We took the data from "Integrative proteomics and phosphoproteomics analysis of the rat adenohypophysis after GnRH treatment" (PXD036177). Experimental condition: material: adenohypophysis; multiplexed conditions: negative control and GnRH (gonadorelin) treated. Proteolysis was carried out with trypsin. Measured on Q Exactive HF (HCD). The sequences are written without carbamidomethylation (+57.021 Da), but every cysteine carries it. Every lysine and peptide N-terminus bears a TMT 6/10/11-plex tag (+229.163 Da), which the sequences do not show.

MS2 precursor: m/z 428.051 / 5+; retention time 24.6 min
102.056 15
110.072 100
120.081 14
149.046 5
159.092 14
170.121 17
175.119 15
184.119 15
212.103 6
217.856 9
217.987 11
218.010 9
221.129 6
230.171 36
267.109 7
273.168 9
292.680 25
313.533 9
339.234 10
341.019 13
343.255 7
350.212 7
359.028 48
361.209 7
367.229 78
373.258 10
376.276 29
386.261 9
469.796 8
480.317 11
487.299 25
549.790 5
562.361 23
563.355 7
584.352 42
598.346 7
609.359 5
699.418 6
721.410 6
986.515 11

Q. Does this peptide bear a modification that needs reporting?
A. No modification to report.

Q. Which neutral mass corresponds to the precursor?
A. Computed: 2135.219 Da. Method: (m/z − 1.00728) × 5.

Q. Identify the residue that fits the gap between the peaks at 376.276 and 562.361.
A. The match is tryptophan (W): gap 186.085, residue mass 186.079.

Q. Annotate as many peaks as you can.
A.
ion	m/z
y1 +K	376.276
y2 +W	562.361
y3 +H	699.418
y3^2	350.212
b1 +H	367.229
b1^2	184.119
b4^2 +VKD	469.796
b4^3	313.533
b6^2 +EQ	598.346
y2-NH3^2	273.168
a1	339.234
internal-EH	267.109
immonium E	102.056
immonium H	110.072
immonium W	159.092
cleaved tag	230.171

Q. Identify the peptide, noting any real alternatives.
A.
1) HVKDEQIEHWK [almost certain, 99%]
Likely co-fragmented peptide: HLETFEHPNVVR, charge 4, m/z 427.49; its peaks: y1 175.119, y3 373.258, b2 480.317, y4 487.299, y5 584.352, b3 609.359, y6 721.410, b6 986.515